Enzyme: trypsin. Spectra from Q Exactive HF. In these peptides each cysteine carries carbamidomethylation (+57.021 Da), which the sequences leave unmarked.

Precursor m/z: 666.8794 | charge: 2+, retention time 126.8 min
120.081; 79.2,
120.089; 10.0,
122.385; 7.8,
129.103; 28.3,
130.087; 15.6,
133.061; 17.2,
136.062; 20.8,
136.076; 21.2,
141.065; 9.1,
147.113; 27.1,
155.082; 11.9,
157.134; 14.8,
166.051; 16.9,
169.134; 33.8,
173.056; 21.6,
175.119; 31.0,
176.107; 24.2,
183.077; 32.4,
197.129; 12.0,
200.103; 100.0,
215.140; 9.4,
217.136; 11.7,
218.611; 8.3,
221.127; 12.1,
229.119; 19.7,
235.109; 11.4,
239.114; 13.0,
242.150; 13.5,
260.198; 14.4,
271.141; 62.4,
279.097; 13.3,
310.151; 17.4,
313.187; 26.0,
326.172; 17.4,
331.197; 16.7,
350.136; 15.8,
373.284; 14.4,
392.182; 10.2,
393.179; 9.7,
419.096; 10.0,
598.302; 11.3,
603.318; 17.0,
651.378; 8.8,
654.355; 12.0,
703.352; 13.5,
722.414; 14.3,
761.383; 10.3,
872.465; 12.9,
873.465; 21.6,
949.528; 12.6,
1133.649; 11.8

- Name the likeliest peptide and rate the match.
  AQAIQVAYDLIK
Certainty: secure

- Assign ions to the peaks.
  [(147.11, "y1"), (260.20, "y2"), (373.28, "y3"), (651.38, "y5"), (722.41, "y6"), (949.53, "y8"), (1133.65, "y10"), (200.10, "b2"), (271.14, "b3"), (129.10, "y1-H2O"), (130.09, "y1-NH3"), (183.08, "b2-NH3"), (313.19, "internal QAI"), (350.14, "internal AYD"), (392.18, "internal YDL"), (136.08, "imm. Y")]

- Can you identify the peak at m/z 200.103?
  That peak, m/z 200.103, is b2: the first 2 residues (AQ), charge 1+.

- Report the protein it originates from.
  Co-chaperone protein DjlA (djlA, B4F2H8, Proteus mirabilis), residues 249 to 260.